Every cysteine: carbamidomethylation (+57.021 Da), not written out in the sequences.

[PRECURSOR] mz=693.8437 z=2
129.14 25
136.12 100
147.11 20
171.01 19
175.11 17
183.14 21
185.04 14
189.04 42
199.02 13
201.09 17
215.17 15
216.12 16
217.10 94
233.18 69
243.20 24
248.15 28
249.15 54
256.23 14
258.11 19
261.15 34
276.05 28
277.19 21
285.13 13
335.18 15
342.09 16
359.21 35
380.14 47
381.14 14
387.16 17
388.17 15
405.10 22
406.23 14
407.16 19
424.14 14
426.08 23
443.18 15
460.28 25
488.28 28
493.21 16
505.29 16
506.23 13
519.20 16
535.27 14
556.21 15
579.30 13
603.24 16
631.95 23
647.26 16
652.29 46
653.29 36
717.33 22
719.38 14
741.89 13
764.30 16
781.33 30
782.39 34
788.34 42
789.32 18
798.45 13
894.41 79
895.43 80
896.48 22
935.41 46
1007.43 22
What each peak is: y1 = 147.11, y2 = 248.15, y4 = 505.29, y5 = 652.29, y6 = 781.33, y7 = 894.41, y8 = 1007.43, b2 = 217.10, b3 = 380.14, b4 = 493.21, y1-H2O = 129.14, y3-H2O = 359.21, y6-NH3 = 764.30, b2-H2O = 199.02, b6-H2O = 717.33, a2 = 189.04, imm Y = 136.12, b3 isotope = 381.14
Top candidate: SEYLLEFQETK - almost certain
Formula: C63H95N13O22 | Intensity explained: 38% | Cleavages seen: 8 of 10 | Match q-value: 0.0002 | Protein: Uncharacterized protein (Tery_3548, Q10YP0) | Protein positions: 22-32 | Species: Trichodesmium erythraeum | Order not shown by the fragments: S1-E2, Q8-E9

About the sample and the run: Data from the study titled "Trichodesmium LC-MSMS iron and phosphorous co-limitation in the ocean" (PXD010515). The sample analysed here came from Trichodesmium erythraeum IMS101. Digestion of the proteins employed trypsin. The data come from Orbitrap Fusion. Fragment masses are of low resolution, good to about 0.5 m/z.